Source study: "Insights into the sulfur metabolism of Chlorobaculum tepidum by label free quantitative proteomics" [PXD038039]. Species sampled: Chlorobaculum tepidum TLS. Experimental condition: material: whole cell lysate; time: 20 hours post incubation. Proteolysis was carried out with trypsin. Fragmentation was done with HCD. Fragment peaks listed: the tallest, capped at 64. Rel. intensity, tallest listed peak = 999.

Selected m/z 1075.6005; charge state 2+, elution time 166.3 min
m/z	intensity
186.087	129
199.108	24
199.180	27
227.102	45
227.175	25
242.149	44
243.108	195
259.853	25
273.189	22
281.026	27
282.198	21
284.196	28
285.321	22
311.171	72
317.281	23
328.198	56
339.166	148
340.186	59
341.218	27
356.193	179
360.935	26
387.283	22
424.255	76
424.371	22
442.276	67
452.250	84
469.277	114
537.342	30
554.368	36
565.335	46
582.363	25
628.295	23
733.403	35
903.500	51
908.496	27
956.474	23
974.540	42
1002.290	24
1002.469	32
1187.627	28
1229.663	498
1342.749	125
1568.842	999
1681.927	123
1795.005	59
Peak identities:
* 442.276 = y4
* 733.403 = y6
* 903.500 = y8
* 974.540 = y9
* 1229.663 = y12
* 1342.749 = y13
* 1568.842 = y15
* 1681.927 = y16
* 1795.005 = y17
* 186.087 = b2
* 243.108 = b3
* 356.193 = b4
* 469.277 = b5
* 582.363 = b6
* 328.198 = y3-NH3
* 339.166 = b4-NH3
* 452.250 = b5-NH3
* 565.335 = b6-NH3
* 554.368 = a6
* 199.108 = internal PE-CO
* 199.180 = internal IL-CO
* 227.102 = internal PE
* 227.175 = internal IL
* 242.149 = internal AGI
* 284.196 = internal GIL
* 340.186 = internal LPE
Candidate: NAGILLPEIPSAAGLYQPAVR
Confidence in the match: almost certain, 99%
Other candidates: none close
Modifications: none
Elemental formula: C98H160N26O28
Monoisotopic mass: 2149.1895 Da
Precursor mass error: -1.4 ppm
Explained intensity: 85%
Bonds covered: 11 of 20
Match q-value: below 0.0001
Protein match: Endoribonuclease L-PSP/chorismate mutase-like domain-containing protein (CT1173, Q8KD81)
Residues: 10-30
Precursor neutral mass: 2149.186 Da